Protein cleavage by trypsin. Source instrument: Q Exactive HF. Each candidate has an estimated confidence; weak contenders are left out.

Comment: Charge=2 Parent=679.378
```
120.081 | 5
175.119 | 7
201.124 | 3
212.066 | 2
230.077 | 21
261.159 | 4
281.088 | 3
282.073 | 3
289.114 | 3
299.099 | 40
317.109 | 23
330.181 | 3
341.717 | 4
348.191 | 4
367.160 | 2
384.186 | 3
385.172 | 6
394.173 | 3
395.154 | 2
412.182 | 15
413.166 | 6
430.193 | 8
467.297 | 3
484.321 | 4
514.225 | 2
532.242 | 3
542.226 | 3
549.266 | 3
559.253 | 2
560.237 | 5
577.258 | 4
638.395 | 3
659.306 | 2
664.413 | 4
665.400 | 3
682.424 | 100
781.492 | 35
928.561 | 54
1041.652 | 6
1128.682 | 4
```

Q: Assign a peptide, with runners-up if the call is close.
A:
- DNSLFVPTPVLR, probability 0.99

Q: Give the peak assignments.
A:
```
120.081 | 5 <imm. F>
175.119 | 7 <y1>
201.124 | 3 <internal SL>
212.066 | 2 <b2-18>
230.077 | 21 <b2>
261.159 | 4 <internal LF>
281.088 | 3 <unknown>
282.073 | 3 <unknown>
289.114 | 3 <a3>
299.099 | 40 <b3-18>
317.109 | 23 <b3>
330.181 | 3 <internal SLF-18>
341.717 | 4 <y6(2+)>
348.191 | 4 <internal SLF>
367.160 | 2 <unknown>
384.186 | 3 <unknown>
385.172 | 6 <unknown>
394.173 | 3 <unknown>
395.154 | 2 <unknown>
412.182 | 15 <b4-18>
413.166 | 6 <b4-17>
430.193 | 8 <b4>
467.297 | 3 <y4-17>
484.321 | 4 <y4>
514.225 | 2 <unknown>
532.242 | 3 <unknown>
542.226 | 3 <unknown>
549.266 | 3 <a5>
559.253 | 2 <b5-18>
560.237 | 5 <b5-17>
577.258 | 4 <b5>
638.395 | 3 <unknown>
659.306 | 2 <b6-17>
664.413 | 4 <y6-18>
665.400 | 3 <y6-17>
682.424 | 100 <y6>
781.492 | 35 <y7>
928.561 | 54 <y8>
1041.652 | 6 <y9>
1128.682 | 4 <y10>
```

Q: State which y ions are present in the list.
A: y1, y4, y6, y7, y8, y9 and y10.